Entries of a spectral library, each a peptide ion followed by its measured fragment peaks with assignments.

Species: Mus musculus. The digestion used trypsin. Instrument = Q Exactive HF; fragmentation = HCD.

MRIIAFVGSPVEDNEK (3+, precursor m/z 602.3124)
<peaks>
102.055(15.5) E immonium
120.081(11.5) F immonium
127.050(11.8)
129.102(15.9) y1-H2O
130.086(7.2) y1-NH3
136.076(63.1)
143.081(6.9)
143.118(11.1)
145.061(5.7)
147.113(21.1) y1
169.134(6.1)
171.113(8.0)
173.056(10.6)
173.092(6.7)
183.113(7.7)
201.087(12.9)
201.124(7.3) b3^2
216.116(44.8)
226.119(5.4)
244.130(5.1)
249.161(8.3)
262.140(55.5)
277.155(5.4)
301.332(13.2)
315.130(6.9)
359.119(7.3)
366.199(4.8)
377.169(8.0)
415.698(10.8) y7^2
430.157(5.4)
434.188(44.8)
452.222(29.0)
483.236(4.8)
501.737(5.7)
505.225(70.5) y4
576.262(100.0)
585.355(7.7) b5
634.266(9.5) y5
655.284(18.0)
663.326(5.0)
675.330(31.9)
704.425(5.1) a6
732.423(21.9) b6
735.866(13.4)
759.383(4.9) y14^2
768.368(5.3)
790.348(4.8)
796.393(5.9)
804.368(17.0)
817.401(8.6)
818.347(14.3)
830.400(18.0) y7
839.391(8.6)
875.407(17.4)
888.510(5.0) b8
903.433(7.7)
931.435(21.3)
959.455(10.6)
974.458(13.4) y9
975.475(8.5)
1002.467(28.5)
1103.512(8.9)
1131.511(65.7)
1230.568(6.8)
</peaks>
Probability correct: 99%

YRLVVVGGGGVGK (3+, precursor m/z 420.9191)
<peaks>
101.071(4.7)
104.053(5.9)
110.072(8.2)
115.050(7.0) int. GG
120.081(49.3)
129.102(49.0) y1-H2O
130.087(19.2) y1-NH3
136.076(25.4) Y immonium
141.102(4.7)
147.113(27.5) y1
157.097(6.0) int. VG
157.134(5.3)
159.092(4.2)
169.097(4.3)
171.149(6.1)
175.119(6.2)
185.165(18.9) int. LV-CO
186.124(12.8) y2-H2O
191.118(37.7)
199.181(7.5)
201.124(8.9)
204.135(47.5) y2
209.128(5.4) y5^2
213.160(7.6) int. LV
216.880(12.6)
216.903(8.1)
217.257(6.7)
219.113(17.3)
229.094(13.8) int. GGGG
243.145(4.4)
244.166(9.1)
252.668(10.9)
260.197(7.6)
300.166(21.5)
301.319(6.1)
302.203(12.6)
303.144(7.0) b2-NH3
320.172(10.2) b2
328.161(11.0)
351.203(5.3)
357.186(6.6)
360.224(10.0) y4
382.545(4.6)
389.253(6.7)
399.234(4.5)
412.263(6.8)
417.245(16.6) y5
433.256(14.9) b3
474.267(22.7) y6
487.297(5.2)
504.331(20.2) a4
513.276(4.5)
531.287(100.0) y7
532.326(64.8) b4
552.314(16.4)
600.387(8.6)
603.398(49.9) a5
623.351(45.6)
628.453(13.7)
630.356(21.3) y8
631.393(97.0) b5
702.473(6.8)
730.464(7.7) b6
743.397(4.3)
</peaks>
Probability correct: 99%

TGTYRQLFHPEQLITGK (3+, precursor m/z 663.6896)
<peaks>
101.071(11.8) Q immonium
110.072(100.0) H immonium
120.081(29.7) F immonium
129.102(63.1) y1-H2O
130.086(27.5) y1-NH3
136.076(28.9) Y immonium
147.113(45.7) y1
159.076(9.3) b2
173.128(13.2)
186.124(26.0) y2-H2O
187.108(10.6) y2-NH3
193.097(9.4)
199.108(7.5) int. PE-CO
201.124(9.5) y4-NH3^2
204.134(54.4) y2
216.103(9.6)
216.129(45.9)
227.102(14.3) int. PE
249.159(10.6)
301.328(16.5)
305.182(56.1) y3
355.161(35.2) int. PEQ
396.721(12.7)
418.267(9.9) y4
440.249(6.8)
443.255(42.5) y8^2
468.244(32.0) int. PEQL
470.256(8.1)
511.788(11.5) y9^2
538.787(31.8)
552.783(25.6) b9^2
553.273(13.1)
581.330(15.3) int. PEQLI
614.334(10.3)
639.332(11.5)
649.013(8.2)
649.350(11.0)
649.879(26.5)
652.332(10.8)
657.687(15.8) precursor-H2O^3
658.018(25.7) precursor-NH3^3
658.677(8.8)
659.413(9.8) y6
665.829(23.1) b11^2
674.346(7.0)
715.365(6.8)
715.860(16.6)
729.859(73.0) b12^2
738.398(9.4)
767.428(8.4)
772.406(19.0)
786.400(69.0) b13^2
788.454(12.4) y7
820.432(25.8) b7
828.945(9.9)
842.942(20.1) b14^2
883.474(7.8)
884.473(25.9)
885.500(75.4) y8
939.509(14.1) a8
967.499(78.0) b8
1060.560(7.6)
1076.551(11.4)
1104.558(73.0) b9
</peaks>
Probability correct: 99%

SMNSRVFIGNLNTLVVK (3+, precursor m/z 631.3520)
<peaks>
104.053(17.8) M immonium
110.072(12.3)
120.081(100.0) F immonium
129.102(22.7) y1-H2O
130.087(20.7) y1-NH3
136.076(35.6)
143.082(94.0)
147.113(38.2) y1
158.100(9.6)
172.072(10.9) int. GN
173.129(9.5) y3^2
191.085(71.9) a2
200.140(9.4)
201.122(16.1)
203.121(25.2)
215.140(8.6) int. TL
216.141(30.7)
216.167(40.6)
219.080(25.1) b2
231.116(15.4)
233.164(9.4) int. FI-CO
235.108(12.2)
237.123(19.2)
246.181(31.0) y2
249.160(9.0)
257.128(25.0)
261.158(7.8) int. FI
263.102(18.3)
301.317(20.6)
329.181(10.7) int. LNT
345.249(20.1) y3
370.211(15.3)
374.241(7.9)
397.703(26.4)
428.250(12.2) int. NTLV
454.243(9.9)
458.333(13.0) y4
511.300(7.3)
559.381(22.2) y5
576.249(20.0) b5
599.818(10.8)
608.825(10.3)
647.330(10.4) a6
673.424(49.7) y6
674.436(17.1)
675.324(32.6) b6
695.379(7.3)
774.382(8.7)
780.464(10.6) y14^2
786.526(14.0)
794.402(13.8) a7
819.441(8.1)
822.391(69.8) b7
828.976(25.3) y15-NH3^2
837.489(68.2) y15^2
900.554(16.3) y8
907.480(10.9) a8
935.478(20.1) b8
940.556(15.5) y9-NH3
957.576(46.6) y9
992.495(19.3) b9
1058.535(9.5)
1070.650(10.1) y10
1106.543(24.9) b10
</peaks>
Probability correct: 99%